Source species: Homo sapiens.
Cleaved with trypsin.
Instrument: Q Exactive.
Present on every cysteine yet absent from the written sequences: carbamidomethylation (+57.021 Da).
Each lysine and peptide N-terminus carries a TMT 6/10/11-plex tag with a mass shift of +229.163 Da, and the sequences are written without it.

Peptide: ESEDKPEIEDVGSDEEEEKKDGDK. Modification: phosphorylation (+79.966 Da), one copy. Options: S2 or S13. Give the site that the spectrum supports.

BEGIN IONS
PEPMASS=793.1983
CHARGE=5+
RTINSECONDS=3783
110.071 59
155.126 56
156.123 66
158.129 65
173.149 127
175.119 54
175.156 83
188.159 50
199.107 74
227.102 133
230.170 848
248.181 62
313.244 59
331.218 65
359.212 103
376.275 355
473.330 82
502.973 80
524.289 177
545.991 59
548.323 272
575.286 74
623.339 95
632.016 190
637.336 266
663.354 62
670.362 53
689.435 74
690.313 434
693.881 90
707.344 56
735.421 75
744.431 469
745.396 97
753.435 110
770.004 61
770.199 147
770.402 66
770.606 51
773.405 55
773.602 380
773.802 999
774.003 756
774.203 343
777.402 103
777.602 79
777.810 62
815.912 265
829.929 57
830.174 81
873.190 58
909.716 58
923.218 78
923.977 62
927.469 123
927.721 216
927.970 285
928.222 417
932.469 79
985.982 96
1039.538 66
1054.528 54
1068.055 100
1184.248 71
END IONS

The ions b7 2+ at 637.336, b4 at 690.313 and b10 2+ at 815.912 fit S13 and not S2. S13 bears the modification, and the peptide is ESEDKPEIEDVGS[+79.9663]DEEEEKKDGDK.

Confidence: 0.99
Explained peaks: 376.275: y1 +K, 548.323: y3 +GD, 663.354: y4 +D, 689.435: y6 2+ +KK, 502.973: y7 3+ +E, 545.991: y8 3+ +E, 632.016: y10 3+ +EE, 670.362: y11 3+ +D, 359.212: b1 +E, 575.286: b3 +SE, 690.313: b4 +D, 524.289: b5 2+ +K, 637.336: b7 2+ +PE, 693.881: b8 2+ +I, 815.912: b10 2+ +ED, 1039.538: y12-H3PO4 2+, 1068.055: y13-H3PO4 2+, 985.982: b14-H3PO4 2+, 331.218: a1, 773.602: parent-H3PO4 5+, 745.396: int(EEEK), 230.170: whole tag, 773.802: parent-H3PO4 5+ isotope, 774.003: parent-H3PO4 5+ 2nd isotope, 774.203: parent-H3PO4 5+ 3rd isotope